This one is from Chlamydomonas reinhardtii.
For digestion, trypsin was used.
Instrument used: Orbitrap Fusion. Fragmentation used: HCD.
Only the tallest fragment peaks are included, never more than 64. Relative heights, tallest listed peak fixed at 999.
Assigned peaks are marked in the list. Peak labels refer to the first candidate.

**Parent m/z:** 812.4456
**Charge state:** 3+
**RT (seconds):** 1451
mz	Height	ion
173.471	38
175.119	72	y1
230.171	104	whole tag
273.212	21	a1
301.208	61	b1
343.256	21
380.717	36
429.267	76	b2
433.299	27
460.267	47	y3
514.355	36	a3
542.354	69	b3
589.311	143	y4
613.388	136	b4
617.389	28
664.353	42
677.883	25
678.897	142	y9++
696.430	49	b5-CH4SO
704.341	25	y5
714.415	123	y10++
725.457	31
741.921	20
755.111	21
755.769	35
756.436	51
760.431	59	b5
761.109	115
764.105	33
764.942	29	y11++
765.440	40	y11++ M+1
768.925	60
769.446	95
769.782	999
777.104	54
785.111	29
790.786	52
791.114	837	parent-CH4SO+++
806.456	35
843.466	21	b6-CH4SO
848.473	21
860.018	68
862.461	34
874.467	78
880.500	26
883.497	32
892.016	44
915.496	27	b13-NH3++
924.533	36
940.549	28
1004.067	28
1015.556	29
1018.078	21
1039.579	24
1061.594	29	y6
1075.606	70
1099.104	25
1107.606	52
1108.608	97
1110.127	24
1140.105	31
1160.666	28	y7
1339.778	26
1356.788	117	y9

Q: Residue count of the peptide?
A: It has 17 residues.

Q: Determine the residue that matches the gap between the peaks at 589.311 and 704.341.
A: Peak-to-peak difference 115.030; matches aspartate (D), residue mass 115.027.

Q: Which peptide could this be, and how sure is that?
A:
* (tmt)-AQLAM(ox)M(ox)TAPVVK(tmt)DEWVR | very strong